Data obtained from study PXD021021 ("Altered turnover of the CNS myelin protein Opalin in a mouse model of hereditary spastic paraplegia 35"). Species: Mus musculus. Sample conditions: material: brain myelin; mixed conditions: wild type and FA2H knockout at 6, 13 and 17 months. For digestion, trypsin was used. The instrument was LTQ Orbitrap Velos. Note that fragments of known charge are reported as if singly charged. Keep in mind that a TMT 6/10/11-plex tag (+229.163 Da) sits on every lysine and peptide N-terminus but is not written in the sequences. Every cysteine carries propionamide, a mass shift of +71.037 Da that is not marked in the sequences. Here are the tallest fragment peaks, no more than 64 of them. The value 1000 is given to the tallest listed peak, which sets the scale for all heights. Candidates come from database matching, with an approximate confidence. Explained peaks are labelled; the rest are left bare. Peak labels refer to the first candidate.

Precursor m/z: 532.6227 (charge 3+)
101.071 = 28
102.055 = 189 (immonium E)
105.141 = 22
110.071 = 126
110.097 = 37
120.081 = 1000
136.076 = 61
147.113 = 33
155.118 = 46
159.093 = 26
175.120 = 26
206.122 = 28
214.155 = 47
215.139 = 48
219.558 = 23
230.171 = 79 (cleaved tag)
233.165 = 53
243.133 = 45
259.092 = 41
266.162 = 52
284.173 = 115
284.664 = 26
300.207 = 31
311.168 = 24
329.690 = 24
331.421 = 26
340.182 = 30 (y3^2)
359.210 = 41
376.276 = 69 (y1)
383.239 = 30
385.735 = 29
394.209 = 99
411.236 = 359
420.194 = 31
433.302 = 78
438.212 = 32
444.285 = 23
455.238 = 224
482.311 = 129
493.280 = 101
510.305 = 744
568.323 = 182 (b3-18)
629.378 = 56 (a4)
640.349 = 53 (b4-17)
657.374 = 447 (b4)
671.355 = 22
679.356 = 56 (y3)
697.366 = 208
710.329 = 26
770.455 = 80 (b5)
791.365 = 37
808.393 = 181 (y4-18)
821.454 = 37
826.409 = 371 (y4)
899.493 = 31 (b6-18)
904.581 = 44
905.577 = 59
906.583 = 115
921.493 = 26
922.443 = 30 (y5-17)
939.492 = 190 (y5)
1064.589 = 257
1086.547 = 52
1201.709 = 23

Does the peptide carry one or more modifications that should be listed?
Yes. To be listed: oxidation on M6.

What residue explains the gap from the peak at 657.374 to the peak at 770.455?
They sit 113.081 apart, and that matches leucine or isoleucine (L/I) (residue mass 113.084).

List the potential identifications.
NIEALM(+15.99)ECK - 95%

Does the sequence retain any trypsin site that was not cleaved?
No, none.

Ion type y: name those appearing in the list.
y1, y3, y4 and y5.

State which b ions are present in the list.
b4 and b5.

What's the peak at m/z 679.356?
It is y3 at m/z 679.356: the last 3 residues (ECK), charge 1+.